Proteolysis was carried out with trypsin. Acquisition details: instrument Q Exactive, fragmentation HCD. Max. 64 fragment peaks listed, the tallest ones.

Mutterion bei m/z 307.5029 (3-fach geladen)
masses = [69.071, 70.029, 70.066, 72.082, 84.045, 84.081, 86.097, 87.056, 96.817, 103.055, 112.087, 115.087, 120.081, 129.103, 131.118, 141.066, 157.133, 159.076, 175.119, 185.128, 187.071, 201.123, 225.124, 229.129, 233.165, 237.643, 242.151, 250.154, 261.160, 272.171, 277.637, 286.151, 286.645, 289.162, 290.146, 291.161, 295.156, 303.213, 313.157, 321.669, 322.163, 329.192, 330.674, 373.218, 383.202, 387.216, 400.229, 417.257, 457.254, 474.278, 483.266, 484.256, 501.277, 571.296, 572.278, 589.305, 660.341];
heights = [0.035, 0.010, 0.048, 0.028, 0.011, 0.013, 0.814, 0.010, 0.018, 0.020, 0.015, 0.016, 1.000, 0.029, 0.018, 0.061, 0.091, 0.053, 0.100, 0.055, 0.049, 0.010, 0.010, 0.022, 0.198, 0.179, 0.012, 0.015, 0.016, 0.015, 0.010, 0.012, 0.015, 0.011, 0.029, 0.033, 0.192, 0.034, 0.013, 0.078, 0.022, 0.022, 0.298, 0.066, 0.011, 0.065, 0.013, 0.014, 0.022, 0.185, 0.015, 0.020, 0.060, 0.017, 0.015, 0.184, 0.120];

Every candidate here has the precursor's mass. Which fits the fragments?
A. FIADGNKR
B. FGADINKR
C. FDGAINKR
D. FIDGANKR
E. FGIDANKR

FIADGNKR (A).

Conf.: near certain, 99%
Assigned peaks: 175.119 -> y(1); 303.213 -> y(2); 417.257 -> y(3); 474.278 -> y(4); 237.643 -> y(4)++; 589.305 -> y(5); 295.156 -> y(5)++; 660.341 -> y(6); 330.674 -> y(6)++; 387.216 -> y(7)++; 261.160 -> b(2); 400.229 -> y(3)-NH3; 457.254 -> y(4)-NH3; 229.129 -> y(4)-NH3++; 571.296 -> y(5)-H2O; 572.278 -> y(5)-NH3; 286.151 -> y(5)-H2O++; 286.645 -> y(5)-NH3++; 321.669 -> y(6)-H2O++; 322.163 -> y(6)-NH3++; 233.165 -> a(2); 157.133 -> internal-IA-CO; 159.076 -> internal-AD-CO; 185.128 -> internal-IA; 187.071 -> internal-AD; 84.081 -> Imm-K-NH3; 86.097 -> Imm-L/I; 87.056 -> Imm-N; 112.087 -> Imm-R-NH3; 120.081 -> Imm-F